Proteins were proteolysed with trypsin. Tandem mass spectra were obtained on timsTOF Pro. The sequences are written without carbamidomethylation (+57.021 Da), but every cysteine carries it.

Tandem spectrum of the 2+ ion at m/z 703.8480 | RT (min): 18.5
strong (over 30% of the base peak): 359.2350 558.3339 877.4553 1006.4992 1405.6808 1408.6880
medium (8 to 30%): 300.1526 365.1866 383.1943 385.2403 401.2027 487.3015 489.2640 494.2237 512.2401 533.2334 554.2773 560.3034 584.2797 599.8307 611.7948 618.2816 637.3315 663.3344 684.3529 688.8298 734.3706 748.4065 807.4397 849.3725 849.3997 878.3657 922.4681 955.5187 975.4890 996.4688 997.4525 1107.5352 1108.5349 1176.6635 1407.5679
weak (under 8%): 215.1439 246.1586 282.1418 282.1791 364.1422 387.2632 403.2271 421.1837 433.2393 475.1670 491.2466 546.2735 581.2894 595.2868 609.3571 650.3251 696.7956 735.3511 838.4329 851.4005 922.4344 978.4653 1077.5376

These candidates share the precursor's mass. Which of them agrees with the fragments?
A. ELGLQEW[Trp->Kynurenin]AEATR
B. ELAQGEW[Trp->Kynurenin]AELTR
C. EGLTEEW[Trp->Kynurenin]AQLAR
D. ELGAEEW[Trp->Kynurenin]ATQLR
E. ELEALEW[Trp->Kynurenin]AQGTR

The peptide is EGLTEEW[Trp->Kynurenin]AQLAR (C). Match counts for b and y ions: 3 for A, 0 for B, 12 for C, 3 for D and 1 for E.

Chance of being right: 90%
Peak annotations: y(5) (558.33); y(3) (359.24); y(7) (877.46); y(8) (1006.50); y(6) (748.41); b(4) (401.20); y(9)^2 (554.28); b(3) (300.15); b(5)-H2O (512.24); b(4)-H2O (383.19); b(7) (849.37); y(4) (487.30); y(9) (1107.54); b(3)-H2O (282.14); y(2) (246.16)